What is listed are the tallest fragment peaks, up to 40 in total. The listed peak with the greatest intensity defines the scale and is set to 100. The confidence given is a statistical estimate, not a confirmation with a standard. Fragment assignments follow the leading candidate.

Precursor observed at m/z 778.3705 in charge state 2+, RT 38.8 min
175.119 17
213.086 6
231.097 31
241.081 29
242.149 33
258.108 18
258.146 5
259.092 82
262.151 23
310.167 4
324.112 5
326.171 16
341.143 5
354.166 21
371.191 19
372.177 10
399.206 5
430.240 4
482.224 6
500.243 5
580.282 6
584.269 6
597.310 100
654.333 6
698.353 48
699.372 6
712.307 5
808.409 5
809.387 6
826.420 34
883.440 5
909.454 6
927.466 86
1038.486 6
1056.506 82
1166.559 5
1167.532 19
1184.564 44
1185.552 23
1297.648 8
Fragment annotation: 175.119 (y1) | 262.151 (y2) | 399.206 (y3) | 597.310 (y5) | 698.353 (y6) | 826.420 (y7) | 927.466 (y8) | 1056.506 (y9) | 1184.564 (y10) | 1297.648 (y11) | 259.092 (b2) | 372.177 (b3) | 500.243 (b4) | 580.282 (y5-NH3) | 808.409 (y7-H2O) | 809.387 (y7-NH3) | 909.454 (y8-H2O) | 1166.559 (y10-H2O) | 1167.532 (y10-NH3) | 584.269 (y10-NH3++) | 241.081 (b2-H2O) | 354.166 (b3-H2O) | 482.224 (b4-H2O) | 712.307 (b6-H2O) | 1038.486 (b9-H2O) | 231.097 (a2) | 242.149 (IQ internal) | 258.108 (QE internal) | 371.191 (EIQ internal)
Suggested sequence: EEIQETQTPTHSR (almost certain, 99%)
Modified residues: none; Chemical formula: C63H102N20O26; Calculated mass: 1554.7274 Da; Precursor mass error: -0.6 ppm; Intensity explained: 90%; Backbone bonds with an ion: 10 of 12; Taxon: Homo sapiens; Order not fixed by the main ion series: P9-T10

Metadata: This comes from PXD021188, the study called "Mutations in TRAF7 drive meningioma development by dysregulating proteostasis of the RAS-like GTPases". Material from Homo sapiens was analysed. Tryptic digests of meningeal cells; about 3 µg peptides on an Ultimate 3000 RSLCnano with in-house C18 column and 140 min gradient, coupled to a Q Exactive HF; data-dependent top-16 acquisition, positive mode, HCD. Experimental condition: material: primary meningeal cells; extract: tryptic digest, total proteome. Digestion protease: trypsin. Instrument of acquisition: Q Exactive HF.